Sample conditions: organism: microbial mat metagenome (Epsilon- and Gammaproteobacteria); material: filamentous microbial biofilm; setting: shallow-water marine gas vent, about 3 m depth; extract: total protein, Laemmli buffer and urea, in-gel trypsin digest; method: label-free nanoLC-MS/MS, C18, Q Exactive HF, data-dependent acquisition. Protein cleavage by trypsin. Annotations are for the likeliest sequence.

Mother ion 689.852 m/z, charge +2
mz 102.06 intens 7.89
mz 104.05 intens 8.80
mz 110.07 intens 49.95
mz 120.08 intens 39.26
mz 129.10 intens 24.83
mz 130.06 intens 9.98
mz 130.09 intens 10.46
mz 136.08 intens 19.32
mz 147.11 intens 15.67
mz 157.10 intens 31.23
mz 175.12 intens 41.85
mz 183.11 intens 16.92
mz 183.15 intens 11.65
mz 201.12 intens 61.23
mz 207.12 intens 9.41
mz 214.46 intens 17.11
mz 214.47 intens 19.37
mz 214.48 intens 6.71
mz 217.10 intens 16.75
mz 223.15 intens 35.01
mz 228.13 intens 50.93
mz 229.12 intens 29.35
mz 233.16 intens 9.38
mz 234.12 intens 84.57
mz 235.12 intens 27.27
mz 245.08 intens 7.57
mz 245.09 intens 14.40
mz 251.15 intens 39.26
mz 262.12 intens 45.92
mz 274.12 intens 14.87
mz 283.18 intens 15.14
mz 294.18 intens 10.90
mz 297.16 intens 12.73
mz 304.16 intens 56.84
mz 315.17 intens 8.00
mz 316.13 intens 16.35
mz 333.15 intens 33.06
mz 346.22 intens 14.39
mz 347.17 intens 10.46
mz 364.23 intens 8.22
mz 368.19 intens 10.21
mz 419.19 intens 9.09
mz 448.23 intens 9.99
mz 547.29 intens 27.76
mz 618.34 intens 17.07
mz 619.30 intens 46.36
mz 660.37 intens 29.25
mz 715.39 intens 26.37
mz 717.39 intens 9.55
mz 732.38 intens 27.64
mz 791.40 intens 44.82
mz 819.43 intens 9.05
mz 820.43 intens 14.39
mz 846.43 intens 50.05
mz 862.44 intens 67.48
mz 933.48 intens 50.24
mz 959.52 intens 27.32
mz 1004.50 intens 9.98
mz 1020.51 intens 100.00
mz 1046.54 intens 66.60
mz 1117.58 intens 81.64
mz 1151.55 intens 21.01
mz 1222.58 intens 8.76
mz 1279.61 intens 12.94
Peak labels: y1 175.12, y3 347.17, y5 547.29, y6 660.37, y7 791.40, y8 862.44, y9 933.48, y10 1020.51, y11 1151.55, y12 1222.58, y13 1279.61, b2 157.10, b3 228.13, a2 129.10, Imm-M 104.05
Best hit: VGAMSAAMLSLGDR
Est. probability: 0.90
PTMs: none; Calculated monoisotopic mass: 1377.6745 Da; Share of listed intensity explained: 30%; Cleavages seen: 11 of 13; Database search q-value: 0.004